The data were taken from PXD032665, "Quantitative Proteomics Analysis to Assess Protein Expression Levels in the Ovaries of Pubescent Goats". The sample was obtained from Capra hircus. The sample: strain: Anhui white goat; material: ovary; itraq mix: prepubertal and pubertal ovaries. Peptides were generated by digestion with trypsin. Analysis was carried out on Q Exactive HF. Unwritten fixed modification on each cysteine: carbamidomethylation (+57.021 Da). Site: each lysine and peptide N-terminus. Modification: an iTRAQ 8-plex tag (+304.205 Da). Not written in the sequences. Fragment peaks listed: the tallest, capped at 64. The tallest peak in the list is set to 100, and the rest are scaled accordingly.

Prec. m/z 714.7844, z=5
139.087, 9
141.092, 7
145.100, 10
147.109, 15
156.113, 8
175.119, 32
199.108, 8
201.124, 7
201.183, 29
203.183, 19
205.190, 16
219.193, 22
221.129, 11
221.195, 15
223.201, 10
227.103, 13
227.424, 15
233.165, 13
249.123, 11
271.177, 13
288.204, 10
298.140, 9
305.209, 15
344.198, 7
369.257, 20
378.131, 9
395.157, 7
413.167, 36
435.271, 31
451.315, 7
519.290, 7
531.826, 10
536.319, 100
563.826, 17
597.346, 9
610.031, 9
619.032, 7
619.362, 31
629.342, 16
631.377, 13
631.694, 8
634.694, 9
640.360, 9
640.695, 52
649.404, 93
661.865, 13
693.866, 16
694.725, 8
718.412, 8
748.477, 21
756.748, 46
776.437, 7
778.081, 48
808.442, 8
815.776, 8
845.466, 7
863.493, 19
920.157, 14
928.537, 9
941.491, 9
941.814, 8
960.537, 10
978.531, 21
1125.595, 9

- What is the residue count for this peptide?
  23 residues long.

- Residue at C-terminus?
  That is arginine (R).

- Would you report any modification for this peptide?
  Affirmative: oxidation on M3.

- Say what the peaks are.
  175.119: y1, 288.204: y2, 435.271: y3, 536.319: y4, 649.404: y5, 748.477: y6, 863.493: y7, 978.531: y8, 1125.595: y9, 369.257: b1 2+, 563.826: b5 2+, 629.342: b6 2+, 693.866: b7 2+, 960.537: b9 2+, 640.695: b9 3+, 778.081: b13 3+, 815.776: b14 3+, 941.491: b17 3+, 271.177: y2-NH3, 519.290: y4-NH3, 199.108: int(PE-CO), 221.129: int(TF-CO), 227.103: int(PE), 249.123: int(TF), 298.140: int(PEA), 378.131: int(FDD), 413.167: int(PEAD)

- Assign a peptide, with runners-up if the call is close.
  1) KGM(ox)GQMETKPEADLFDDVITFIR (95%)